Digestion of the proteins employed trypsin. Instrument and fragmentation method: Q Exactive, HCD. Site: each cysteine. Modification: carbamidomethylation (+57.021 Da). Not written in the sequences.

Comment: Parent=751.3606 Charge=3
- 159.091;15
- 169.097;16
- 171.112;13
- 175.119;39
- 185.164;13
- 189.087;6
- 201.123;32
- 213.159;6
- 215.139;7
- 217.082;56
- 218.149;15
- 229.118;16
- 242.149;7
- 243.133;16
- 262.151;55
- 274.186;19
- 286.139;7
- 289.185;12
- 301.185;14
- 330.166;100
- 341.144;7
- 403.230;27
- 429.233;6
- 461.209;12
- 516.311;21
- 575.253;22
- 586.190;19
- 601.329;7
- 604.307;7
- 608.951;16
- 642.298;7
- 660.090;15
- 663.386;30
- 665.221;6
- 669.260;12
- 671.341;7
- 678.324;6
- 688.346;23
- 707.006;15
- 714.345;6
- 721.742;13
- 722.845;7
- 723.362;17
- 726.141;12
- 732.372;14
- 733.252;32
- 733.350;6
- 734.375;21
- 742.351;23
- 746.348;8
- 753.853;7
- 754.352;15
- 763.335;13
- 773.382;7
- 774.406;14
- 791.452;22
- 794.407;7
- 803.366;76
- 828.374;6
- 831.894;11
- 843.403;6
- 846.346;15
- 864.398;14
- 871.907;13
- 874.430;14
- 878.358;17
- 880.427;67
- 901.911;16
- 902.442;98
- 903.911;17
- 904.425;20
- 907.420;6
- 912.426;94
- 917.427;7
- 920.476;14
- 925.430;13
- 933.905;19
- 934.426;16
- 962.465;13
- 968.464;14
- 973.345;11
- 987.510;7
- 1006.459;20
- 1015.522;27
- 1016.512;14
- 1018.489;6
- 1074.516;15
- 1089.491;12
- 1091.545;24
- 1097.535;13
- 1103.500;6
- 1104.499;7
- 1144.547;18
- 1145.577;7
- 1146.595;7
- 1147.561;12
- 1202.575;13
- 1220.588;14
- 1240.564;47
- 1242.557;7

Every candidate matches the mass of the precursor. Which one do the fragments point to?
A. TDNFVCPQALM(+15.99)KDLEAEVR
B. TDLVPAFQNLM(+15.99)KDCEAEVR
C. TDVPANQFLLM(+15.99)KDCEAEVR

B

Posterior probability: 99%
Explained peaks: 175.119: y1, 189.087: a2, 217.082: b2, 274.186: y2, 330.166: b3, 403.230: y3, 429.233: b4, 763.335: y6, 828.374: y13^2+, 878.358: y7, 880.427: y15-CH4SO^2+, 903.911: y15-NH3^2+, 912.426: y15^2+, 925.430: b16^2+, 1006.459: y8, 1018.489: y17^2+, 1089.491: y9-CH4SO, 1202.575: y10-CH4SO